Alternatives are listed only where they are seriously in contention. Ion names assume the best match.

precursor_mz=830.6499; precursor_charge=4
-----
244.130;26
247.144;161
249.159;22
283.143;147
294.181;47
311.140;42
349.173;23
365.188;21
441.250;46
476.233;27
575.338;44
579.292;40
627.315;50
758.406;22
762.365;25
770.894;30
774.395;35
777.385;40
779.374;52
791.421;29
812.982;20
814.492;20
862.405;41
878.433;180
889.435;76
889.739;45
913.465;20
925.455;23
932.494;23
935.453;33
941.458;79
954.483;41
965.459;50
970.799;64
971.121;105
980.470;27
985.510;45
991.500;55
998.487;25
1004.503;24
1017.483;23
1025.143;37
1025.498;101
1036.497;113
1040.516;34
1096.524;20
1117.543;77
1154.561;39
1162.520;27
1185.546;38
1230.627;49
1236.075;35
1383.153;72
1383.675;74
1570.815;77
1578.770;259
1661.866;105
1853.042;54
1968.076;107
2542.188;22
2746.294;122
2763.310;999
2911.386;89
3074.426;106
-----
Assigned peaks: y2 at 294.181, y3 at 441.250, y5 at 627.315, y7 at 941.458, y8 at 1040.516, y13 at 1578.770, y18²⁺ at 1154.561, y21³⁺ at 889.435, y22 at 2763.310, y23³⁺ at 970.799, y24³⁺ at 1025.143, b2 at 247.144, y22-NH3 at 2746.294, b13-H2O²⁺ at 862.405, int(YF-CO) at 283.143, int(YF) at 311.140
Best hit: FVYFPDENH[+57.0215]WVLHPQNAQVWQGEFFK
Estimated confidence: 0.15
Other contenders: FVYFPDENHWVLH[+57.0215]PQNAQVWQGEFFK [0.15]; FVYFPDE[+57.0215]NHWVLHPQNAQVWQGEFFK [0.05]
Precursor neutral mass: 3318.570 Da

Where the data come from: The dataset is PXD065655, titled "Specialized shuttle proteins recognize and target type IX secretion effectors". Sampled organism(s): Flavobacterium johnsoniae. Experimental condition: strain: CJ1827 (streptomycin-resistant derivative of ATCC 17061); material: cell lysate; medium: Casitone Yeast Extract (CYE); extract: anti-GFP co-immunoprecipitation after DSSO cross-linking. The digesting enzyme was trypsin. MS used: Q Exactive Plus. The software merged each recognised isotope cluster into one peak at charge 1.